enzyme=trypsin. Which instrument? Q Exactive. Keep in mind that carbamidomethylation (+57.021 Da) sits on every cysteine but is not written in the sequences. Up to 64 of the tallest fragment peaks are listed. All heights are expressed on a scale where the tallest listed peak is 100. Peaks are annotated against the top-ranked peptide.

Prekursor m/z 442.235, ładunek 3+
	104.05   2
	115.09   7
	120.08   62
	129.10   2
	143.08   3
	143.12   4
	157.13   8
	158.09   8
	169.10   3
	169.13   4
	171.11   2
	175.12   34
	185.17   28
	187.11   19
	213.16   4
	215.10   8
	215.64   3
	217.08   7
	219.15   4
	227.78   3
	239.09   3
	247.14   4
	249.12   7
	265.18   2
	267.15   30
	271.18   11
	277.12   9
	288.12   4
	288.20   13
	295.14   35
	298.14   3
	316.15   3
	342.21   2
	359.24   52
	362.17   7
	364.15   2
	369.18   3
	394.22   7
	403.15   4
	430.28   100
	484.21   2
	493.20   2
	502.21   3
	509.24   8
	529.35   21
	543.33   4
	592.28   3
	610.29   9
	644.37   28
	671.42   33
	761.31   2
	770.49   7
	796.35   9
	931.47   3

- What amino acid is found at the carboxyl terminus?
  Residue: arginine (R).

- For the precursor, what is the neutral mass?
  Neutral mass = 3 × (m/z − 1.00728) = 1323.683 Da.

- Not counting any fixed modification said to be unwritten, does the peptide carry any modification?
  The answer is no.

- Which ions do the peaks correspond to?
  - 115.09: int AA-CO
- 120.08: Imm-F
- 143.08: int AA
- 143.12: int VA-CO
- 158.09: y1-NH3
- 171.11: int VA
- 175.12: y1
- 187.11: int VD-CO
- 215.10: int VD
- 215.64: y4 2+
- 217.08: int DT
- 219.15: int FV-CO
- 247.14: int FV
- 265.18: y5 2+
- 267.15: a2
- 271.18: y2-NH3
- 288.12: int DTA
- 288.20: y2
- 295.14: b2
- 298.14: int VDT-H2O
- 316.15: int VDT
- 342.21: y3-NH3
- 359.24: y3
- 362.17: int FVD
- 394.22: b3
- 403.15: int DTAD
- 430.28: y4
- 509.24: b4
- 529.35: y5
- 592.28: b5-H2O
- 610.29: b5
- 644.37: y6
- 796.35: b7

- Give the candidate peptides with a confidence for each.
  FFVDTADVAAIR
Confidence: 0.99

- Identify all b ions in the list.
  b2, b3, b4, b5 and b7.

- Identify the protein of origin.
  Probable transaldolase (tal, A1B4Z2), residues 3 to 14.

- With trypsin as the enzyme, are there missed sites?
  The peptide contains none.

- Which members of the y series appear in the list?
  y1, y2, y3, y4, y5 and y6.